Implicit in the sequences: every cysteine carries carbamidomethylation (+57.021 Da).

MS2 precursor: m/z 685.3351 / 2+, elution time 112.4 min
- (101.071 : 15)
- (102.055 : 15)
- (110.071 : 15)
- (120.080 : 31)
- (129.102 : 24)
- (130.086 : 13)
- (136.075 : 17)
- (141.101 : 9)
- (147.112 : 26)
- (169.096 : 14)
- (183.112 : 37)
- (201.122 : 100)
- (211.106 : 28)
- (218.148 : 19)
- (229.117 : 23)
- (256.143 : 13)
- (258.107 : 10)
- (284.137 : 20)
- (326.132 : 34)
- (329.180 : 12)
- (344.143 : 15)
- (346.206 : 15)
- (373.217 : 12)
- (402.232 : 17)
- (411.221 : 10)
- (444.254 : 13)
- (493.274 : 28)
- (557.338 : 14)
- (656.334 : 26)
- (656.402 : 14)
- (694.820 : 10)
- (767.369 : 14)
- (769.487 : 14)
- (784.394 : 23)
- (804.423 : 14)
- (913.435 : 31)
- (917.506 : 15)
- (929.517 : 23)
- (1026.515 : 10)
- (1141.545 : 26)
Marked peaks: {"immonium Q": 101.071, "a1": 102.055, "immonium F": 120.080, "y1-H2O": 129.102, "y1-NH3": 130.086, "immonium Y": 136.075, "y1": 147.112, "a2": 201.122, "b2-H2O": 211.106, "y2": 218.148, "b2": 229.117, "EQ internal": 258.107, "b3-H2O": 326.132, "y3-NH3": 329.180, "b3": 344.143, "y3": 346.206, "y4": 493.274, "y5": 656.334, "y6-NH3": 767.369, "y6": 784.394, "y7": 913.435, "y8": 1026.515, "y9": 1141.545}
Ranked matches: {"EVDLEQYFQAK": "very strong"}
Modified residues: none | Molecular formula: C62H92N14O21 | Calculated monoisotopic mass: 1368.6561 Da | Precursor mass error: -0.4 ppm | Bonds covered: 9 of 10 | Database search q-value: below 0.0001 | Species: Sparus aurata | Neutral mass: 1368.656 Da
Probable second peptide in the scan: GDGPICLVLAPTR [z=2] - y3 373.217, y4 444.254, y5 557.338, y6 656.402, y7 769.487, y8 929.517

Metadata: The sample derives from Sparus aurata. Recorded for this sample: material: skin mucus; treatment: repeated net-handling. Peptides were produced with trypsin as the protease. The peptides were measured on Q Exactive.